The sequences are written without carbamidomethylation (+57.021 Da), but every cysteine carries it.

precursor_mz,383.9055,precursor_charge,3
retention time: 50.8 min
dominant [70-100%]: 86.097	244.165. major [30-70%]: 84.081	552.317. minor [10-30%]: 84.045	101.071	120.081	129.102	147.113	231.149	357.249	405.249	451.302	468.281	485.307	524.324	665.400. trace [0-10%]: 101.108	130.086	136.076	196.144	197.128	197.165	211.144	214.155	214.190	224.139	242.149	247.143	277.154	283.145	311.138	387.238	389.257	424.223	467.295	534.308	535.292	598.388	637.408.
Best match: KLYFIQLPK, 99%
Chemical formula: C58H92N12O12
Calculated monoisotopic mass: 1148.6958 Da
Intensity explained: 90%
Cleavages seen: 6 of 8
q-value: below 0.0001
Source protein: Cleavage and polyadenylation specificity factor subunit 5 (SMACR_01968, A0A8S8ZQR3)
Observed mass: 1148.695 Da
Residues whose order the peaks leave open: K1-Y3
What each peak is: 84.05 (immonium Q-17), 84.08 (immonium K-17), 86.10 (immonium L/I), 101.07 (immonium Q), 101.11 (a_1), 120.08 (immonium F), 129.10 (y_1-18), 130.09 (y_1-17), 136.08 (immonium Y), 147.11 (y_1), 211.14 (LP internal), 214.16 (IQ-28 internal), 214.19 (a_2), 242.15 (IQ internal), 244.17 (y_2), 277.15 (LY internal), 283.15 (YF-28 internal), 311.14 (YF internal), 357.25 (y_3), 387.24 (b_3-18), 405.25 (b_3), 424.22 (LYF internal), 467.30 (y_4-18), 468.28 (y_4-17), 485.31 (y_4), 524.32 (a_4), 534.31 (b_4-18), 535.29 (b_4-17), 552.32 (b_4), 598.39 (y_5), 637.41 (a_5), 665.40 (b_5)

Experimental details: Organism(s): Sordaria macrospora. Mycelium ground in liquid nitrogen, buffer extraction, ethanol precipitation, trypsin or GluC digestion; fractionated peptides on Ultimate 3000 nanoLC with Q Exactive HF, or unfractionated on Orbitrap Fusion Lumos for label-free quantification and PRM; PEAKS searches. Recorded for this sample: strain: R19027 (wild type); genotype: wild type; genome: PRJNA391581; material: mycelium; time: 7 days; medium: BMM liquid medium; method: trypsin digestion, pH 8. Cleavage enzyme: trypsin.